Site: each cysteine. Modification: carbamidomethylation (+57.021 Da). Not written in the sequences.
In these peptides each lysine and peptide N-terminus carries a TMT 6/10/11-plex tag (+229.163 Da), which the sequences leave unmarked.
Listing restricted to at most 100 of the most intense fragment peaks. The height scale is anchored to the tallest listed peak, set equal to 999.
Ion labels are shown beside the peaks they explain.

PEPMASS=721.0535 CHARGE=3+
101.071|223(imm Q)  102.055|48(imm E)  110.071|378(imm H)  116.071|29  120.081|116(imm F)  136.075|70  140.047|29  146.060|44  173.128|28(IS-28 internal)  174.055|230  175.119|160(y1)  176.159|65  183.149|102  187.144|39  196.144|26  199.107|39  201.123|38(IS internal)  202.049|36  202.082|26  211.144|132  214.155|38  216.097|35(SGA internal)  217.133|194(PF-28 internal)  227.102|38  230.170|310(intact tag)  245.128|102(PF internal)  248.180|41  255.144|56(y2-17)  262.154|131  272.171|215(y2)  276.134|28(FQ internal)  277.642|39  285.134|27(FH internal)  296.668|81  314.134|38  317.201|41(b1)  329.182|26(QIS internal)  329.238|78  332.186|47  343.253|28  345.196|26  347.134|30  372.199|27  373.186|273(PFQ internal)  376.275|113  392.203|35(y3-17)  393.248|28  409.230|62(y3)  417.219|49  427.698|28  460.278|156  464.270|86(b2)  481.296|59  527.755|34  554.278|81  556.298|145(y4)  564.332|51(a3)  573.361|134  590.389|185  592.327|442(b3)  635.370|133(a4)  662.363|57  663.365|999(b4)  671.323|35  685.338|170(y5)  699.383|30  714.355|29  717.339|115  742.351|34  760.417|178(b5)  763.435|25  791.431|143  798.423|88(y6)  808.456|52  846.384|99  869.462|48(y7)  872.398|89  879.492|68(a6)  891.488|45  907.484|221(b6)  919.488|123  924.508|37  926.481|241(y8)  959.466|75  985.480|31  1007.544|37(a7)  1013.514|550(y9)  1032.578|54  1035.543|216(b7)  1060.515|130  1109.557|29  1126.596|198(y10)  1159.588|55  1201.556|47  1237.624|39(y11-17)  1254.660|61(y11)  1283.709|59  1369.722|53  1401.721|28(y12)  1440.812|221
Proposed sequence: SFQAPFQISGAIEFHPR (prob. 99%)
Chemical formula: C98[13C]4H150N25[15N]O26 | Theoretical neutral mass: 2160.1319 Da | Precursor error: +3.1 ppm | Matched intensity: 61% | Protein match: PLAT domain-containing protein (NEMVEDRAFT_v1g209600, A7SB80) | Protein positions: 574-590 | Species: Nematostella vectensis | Measured neutral mass: 2160.139 Da

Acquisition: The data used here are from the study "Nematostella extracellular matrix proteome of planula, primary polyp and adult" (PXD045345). The sample material stems from Nematostella vectensis. Experimental condition: material: decellularized mesoglea (extracellular matrix). Enzyme: trypsin. Measurements were performed with Q Exactive as the instrument.